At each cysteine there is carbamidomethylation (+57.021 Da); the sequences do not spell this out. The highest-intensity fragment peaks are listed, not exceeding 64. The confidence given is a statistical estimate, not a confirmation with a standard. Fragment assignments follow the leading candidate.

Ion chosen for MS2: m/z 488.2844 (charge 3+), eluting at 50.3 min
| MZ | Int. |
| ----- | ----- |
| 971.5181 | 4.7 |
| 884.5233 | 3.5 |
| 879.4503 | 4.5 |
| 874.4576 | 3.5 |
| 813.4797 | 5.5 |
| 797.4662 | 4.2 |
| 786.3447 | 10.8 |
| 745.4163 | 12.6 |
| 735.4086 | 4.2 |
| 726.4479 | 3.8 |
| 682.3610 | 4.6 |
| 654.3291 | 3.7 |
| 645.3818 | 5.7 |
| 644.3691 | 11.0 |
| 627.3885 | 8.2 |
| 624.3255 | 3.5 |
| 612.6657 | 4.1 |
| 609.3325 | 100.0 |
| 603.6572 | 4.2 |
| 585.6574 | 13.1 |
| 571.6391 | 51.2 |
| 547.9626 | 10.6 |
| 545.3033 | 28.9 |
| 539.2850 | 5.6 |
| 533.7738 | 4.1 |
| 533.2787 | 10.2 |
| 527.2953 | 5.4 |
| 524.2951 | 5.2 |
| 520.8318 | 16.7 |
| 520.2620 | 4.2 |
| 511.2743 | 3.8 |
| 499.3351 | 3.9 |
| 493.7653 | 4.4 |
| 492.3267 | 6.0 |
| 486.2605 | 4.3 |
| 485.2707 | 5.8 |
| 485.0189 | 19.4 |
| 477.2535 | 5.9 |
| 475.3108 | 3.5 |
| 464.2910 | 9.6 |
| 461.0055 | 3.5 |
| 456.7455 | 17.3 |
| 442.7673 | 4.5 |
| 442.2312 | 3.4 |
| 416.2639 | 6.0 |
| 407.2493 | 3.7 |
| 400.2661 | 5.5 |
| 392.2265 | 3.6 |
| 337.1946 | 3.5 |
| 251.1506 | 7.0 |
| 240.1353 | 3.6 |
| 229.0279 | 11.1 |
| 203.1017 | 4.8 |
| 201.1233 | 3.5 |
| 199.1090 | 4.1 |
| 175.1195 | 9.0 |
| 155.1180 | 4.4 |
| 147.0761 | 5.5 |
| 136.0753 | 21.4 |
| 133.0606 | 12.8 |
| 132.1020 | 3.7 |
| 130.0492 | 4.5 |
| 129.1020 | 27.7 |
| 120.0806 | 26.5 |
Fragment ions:
175.1195 y1+
416.2639 y3+
545.3033 y4+
644.3691 y5+
745.4163 y6+
874.4576 y7+
971.5181 y8+
486.2605 y8++
492.3267 b4+
524.2951 b9++
527.2953 y4-H2O+
477.2535 y8-H2O++
475.3108 b4-NH3+
Proposed sequence: KIHLPETVEQLR
Confidence in the match: 99%
Modified residues: none | Theoretical neutral mass: 1461.8304 Da | Precursor error: +0.7 ppm | Matched intensity: 17% | Backbone bonds with an ion: 7 of 11 | Protein: Peripheral plasma membrane protein CASK (CASK, O14936)
Probably co-isolated: KPEPSFSEYASVQVPRK, charge 4, m/z 488.01; its peaks: y3+ 400.2661, y4+ 499.3351, b5+ 539.2850, y5+ 627.3885

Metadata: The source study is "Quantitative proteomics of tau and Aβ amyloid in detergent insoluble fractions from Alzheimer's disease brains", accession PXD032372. Sampled organism(s): Homo sapiens. Protease: Lys-N. For these measurements the instrument was Orbitrap Eclipse and fragmentation was done by HCD.